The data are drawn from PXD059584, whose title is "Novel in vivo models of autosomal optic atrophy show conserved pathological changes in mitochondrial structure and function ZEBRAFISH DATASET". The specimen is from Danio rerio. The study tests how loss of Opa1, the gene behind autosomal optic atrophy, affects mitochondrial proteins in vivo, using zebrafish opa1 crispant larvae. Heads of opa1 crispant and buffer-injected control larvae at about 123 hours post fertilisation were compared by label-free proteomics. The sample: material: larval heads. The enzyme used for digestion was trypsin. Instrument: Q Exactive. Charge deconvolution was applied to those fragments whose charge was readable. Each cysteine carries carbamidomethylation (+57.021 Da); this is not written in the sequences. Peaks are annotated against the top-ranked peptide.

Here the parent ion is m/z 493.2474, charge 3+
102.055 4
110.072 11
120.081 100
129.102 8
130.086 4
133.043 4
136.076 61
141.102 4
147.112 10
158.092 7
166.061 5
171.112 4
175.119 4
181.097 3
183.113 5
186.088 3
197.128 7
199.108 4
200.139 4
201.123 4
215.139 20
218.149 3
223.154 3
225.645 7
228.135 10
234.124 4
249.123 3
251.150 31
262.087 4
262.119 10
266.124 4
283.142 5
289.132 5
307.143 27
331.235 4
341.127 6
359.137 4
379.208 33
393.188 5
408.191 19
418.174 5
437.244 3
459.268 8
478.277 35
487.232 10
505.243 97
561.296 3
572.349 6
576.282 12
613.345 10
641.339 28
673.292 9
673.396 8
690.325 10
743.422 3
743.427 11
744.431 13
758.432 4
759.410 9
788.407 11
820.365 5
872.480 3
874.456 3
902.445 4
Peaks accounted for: 147.11 (y1 +K) | 307.14 (y2 +C) | 408.19 (y3 +T) | 505.24 (y4 +P) | 576.28 (y5 +A) | 690.33 (y6 +N) | 251.15 (b2 +LH) | 379.21 (b3 +Q) | 478.28 (b4 +V) | 641.34 (b5 +Y) | 788.41 (b6 +F) | 902.45 (b7 +N) | 129.10 (y1-H2O) | 130.09 (y1-NH3) | 289.13 (y2-H2O) | 487.23 (y4-H2O) | 673.29 (y6-NH3) | 820.37 (y7-NH3) | 223.15 (a2) | 613.35 (a5) | 874.46 (a7) | 158.09 (int NA-CO) | 171.11 (int PT-CO) | 181.10 (int PT-H2O) | 186.09 (int NA) | 199.11 (int PT) | 200.14 (int QV-CO) | 228.14 (int QV) | 234.12 (int FN-CO) | 262.09 (int TC) | 262.12 (int FN) | 266.12 (int HQ) | 283.14 (int NAP) | 341.13 (int PTC-H2O) | 359.14 (int PTC) | 110.07 (imm(H)) | 120.08 (imm(F)) | 133.04 (imm(C(cam))) | 136.08 (imm(Y))
Proposed sequence: LHQVYFNAPTCK (very high)
Mods: only the fixed ones; Elemental formula: C67H100N18O18S; Calculated mass: 1476.7184 Da; Explained intensity: 80%; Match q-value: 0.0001; Stretches of unproven order: L1-H2